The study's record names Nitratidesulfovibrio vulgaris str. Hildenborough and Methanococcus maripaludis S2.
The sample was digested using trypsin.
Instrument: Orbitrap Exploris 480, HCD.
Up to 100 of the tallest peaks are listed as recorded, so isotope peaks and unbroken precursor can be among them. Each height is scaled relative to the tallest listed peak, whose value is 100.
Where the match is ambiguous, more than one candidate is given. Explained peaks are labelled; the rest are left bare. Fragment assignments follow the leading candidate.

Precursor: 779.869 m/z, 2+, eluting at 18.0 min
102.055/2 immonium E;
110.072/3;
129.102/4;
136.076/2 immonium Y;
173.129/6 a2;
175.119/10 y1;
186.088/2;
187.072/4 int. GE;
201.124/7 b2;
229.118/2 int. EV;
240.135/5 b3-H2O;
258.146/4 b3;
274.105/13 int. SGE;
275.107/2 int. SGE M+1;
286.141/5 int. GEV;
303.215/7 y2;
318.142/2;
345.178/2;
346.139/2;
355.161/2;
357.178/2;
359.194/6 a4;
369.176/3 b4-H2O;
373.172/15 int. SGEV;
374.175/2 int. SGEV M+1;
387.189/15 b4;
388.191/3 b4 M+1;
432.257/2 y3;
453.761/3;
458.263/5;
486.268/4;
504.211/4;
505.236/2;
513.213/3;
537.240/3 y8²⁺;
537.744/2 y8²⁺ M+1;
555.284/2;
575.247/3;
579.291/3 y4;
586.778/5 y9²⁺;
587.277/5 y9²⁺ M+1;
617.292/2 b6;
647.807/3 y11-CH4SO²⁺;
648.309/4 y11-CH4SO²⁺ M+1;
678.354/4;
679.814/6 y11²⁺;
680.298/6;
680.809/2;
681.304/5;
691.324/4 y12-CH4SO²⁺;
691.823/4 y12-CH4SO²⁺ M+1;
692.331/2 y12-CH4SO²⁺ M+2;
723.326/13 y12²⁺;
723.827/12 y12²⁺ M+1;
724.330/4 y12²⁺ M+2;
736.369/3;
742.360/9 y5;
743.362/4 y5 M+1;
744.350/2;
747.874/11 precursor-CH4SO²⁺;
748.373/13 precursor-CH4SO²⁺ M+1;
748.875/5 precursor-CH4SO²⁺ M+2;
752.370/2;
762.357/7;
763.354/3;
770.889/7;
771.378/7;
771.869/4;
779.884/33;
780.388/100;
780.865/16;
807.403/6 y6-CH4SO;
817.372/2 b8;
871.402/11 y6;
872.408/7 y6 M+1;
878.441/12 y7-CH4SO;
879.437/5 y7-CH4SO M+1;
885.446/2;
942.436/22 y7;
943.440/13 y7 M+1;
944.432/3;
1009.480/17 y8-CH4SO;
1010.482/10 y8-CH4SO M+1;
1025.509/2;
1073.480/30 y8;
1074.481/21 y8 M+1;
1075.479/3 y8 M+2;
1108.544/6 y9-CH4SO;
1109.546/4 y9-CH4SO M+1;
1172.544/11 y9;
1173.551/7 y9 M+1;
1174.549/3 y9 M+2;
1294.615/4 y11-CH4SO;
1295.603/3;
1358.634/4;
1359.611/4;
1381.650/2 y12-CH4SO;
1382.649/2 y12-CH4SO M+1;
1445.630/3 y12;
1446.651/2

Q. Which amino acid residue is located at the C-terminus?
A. R, that is, arginine.

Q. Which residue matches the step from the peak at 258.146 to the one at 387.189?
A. The residue mass of glutamate (E) is 129.043, which matches the gap of 129.043.

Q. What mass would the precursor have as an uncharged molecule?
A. In daltons, 1557.723, from (m/z − 1.00728) × 2.

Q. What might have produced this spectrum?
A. ISGEVMAEYM(+15.99)EKR
Confidence in the match: 99%
Lower-ranked matches: none in contention